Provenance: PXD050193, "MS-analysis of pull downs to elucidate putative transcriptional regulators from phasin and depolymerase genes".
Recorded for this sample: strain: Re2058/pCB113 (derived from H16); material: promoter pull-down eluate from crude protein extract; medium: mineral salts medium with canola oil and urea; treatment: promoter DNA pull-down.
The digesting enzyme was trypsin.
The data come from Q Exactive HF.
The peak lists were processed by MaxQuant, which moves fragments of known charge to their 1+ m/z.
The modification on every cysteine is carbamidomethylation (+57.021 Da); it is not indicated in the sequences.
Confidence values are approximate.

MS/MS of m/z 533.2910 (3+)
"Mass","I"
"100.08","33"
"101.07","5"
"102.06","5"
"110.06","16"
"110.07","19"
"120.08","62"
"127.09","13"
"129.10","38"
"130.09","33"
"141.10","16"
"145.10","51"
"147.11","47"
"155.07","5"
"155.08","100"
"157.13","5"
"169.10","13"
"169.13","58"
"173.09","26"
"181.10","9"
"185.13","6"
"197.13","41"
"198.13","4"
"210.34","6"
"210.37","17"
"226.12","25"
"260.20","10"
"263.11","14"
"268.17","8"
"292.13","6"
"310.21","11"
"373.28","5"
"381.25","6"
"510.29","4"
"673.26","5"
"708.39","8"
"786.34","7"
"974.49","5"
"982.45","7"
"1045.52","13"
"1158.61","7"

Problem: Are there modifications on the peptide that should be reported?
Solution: No, nothing to report.

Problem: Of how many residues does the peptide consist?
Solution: 15 residues.

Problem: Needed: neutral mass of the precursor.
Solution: Result 1596.851 Da; calc: (m/z − 1.00728) × 3.

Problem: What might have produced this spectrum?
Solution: ATAPVLAEHGYDIIK (secure, 99%)

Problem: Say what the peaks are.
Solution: b_2-H2O at 155.08, internal PV-CO at 169.13, a_2 at 145.10, y_1 at 147.11, internal PV at 197.13, y_1-H2O at 129.10, y_1-NH3 at 130.09, b_2 at 173.09, b_3-H2O at 226.12, immonium H at 110.07, internal AP-CO at 141.10, y_9 at 1045.52, internal AP at 169.10, internal PVL at 310.21, y_2 at 260.20, internal APV at 268.17, y_6 at 708.39, y_10 at 1158.61, internal LA at 185.13, internal APVL at 381.25, internal LA-CO at 157.13, y_8 at 974.49, immonium E at 102.06, y_3 at 373.28, internal PVLAE at 510.29

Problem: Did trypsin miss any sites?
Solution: Zero.

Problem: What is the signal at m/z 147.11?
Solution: The signal at m/z 147.11 is annotated y_1: the last residue (K), charge 1+.

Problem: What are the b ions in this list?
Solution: b2.